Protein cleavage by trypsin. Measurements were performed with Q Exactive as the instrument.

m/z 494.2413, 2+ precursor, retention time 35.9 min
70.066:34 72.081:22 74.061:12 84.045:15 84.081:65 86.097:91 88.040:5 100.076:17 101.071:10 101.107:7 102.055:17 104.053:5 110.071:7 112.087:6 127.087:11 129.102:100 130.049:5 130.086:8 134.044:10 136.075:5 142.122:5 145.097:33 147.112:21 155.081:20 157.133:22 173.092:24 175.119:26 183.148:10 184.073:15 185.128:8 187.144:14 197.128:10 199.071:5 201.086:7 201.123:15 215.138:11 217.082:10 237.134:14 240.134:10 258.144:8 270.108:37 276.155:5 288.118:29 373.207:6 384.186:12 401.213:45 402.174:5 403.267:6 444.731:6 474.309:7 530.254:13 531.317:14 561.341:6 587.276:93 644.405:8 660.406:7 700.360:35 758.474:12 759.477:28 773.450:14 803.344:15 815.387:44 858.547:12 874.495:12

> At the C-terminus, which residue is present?
Arginine, written R.

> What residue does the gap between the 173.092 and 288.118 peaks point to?
They sit 115.026 apart, and that matches aspartate (D) (residue mass 115.027).

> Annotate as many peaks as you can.
175.119 -> y1 | 401.213 -> y3 | 530.254 -> y4 | 700.360 -> y6 | 815.387 -> y7 | 173.092 -> b2 | 288.118 -> b3 | 384.186 -> y3-17 | 155.081 -> b2-18 | 270.108 -> b3-18 | 145.097 -> a2 | 199.071 -> internal TD-18 | 217.082 -> internal TD | 70.066 -> immonium P | 74.061 -> immonium T | 84.045 -> immonium E-18 | 86.097 -> immonium L/I | 88.040 -> immonium D | 102.055 -> immonium E | 112.087 -> immonium R-17

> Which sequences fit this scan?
{"ATDLGEPER": "almost certain"}

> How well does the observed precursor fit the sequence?
The m/z should be 494.2407 in theory, so the error is +1.2 ppm.